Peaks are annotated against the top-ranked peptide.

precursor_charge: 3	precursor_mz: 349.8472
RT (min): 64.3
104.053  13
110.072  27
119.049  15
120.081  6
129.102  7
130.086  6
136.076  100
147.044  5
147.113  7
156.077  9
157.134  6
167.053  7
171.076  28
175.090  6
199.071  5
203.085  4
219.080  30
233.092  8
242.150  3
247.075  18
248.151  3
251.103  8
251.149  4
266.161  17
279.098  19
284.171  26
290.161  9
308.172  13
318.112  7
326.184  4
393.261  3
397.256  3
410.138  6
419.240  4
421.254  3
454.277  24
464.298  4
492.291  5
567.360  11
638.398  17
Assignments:
imm Y 136.076
internal DM-CO 219.080
imm H 110.072
y2 284.171
y4 454.277
b2 279.098
internal DM 247.075
y2-H2O 266.161
y6 638.398
imm M 104.053
internal GLH 308.172
y5 567.360
a2 251.103
y1-H2O 129.102
y1 147.113
internal DMA 318.112
b3 410.138
internal MA-CO 175.090
y1-NH3 130.086
internal MA 203.085
internal LH 251.149
internal IGLH 421.254
internal AIG 242.150
y3 397.256
Peptide: YDMAIGLHK - 99%
Molecular formula: C47H74N12O13S
Calculated mass: 1046.5219 Da
Measured neutral mass: 1046.520 Da
Order taken from the database: Y1-D2

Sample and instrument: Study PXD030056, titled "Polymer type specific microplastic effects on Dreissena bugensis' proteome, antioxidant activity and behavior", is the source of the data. Derived from Dreissena rostriformis bugensis. Protease used: trypsin. The experiment used Q Exactive HF-X as its mass spectrometer.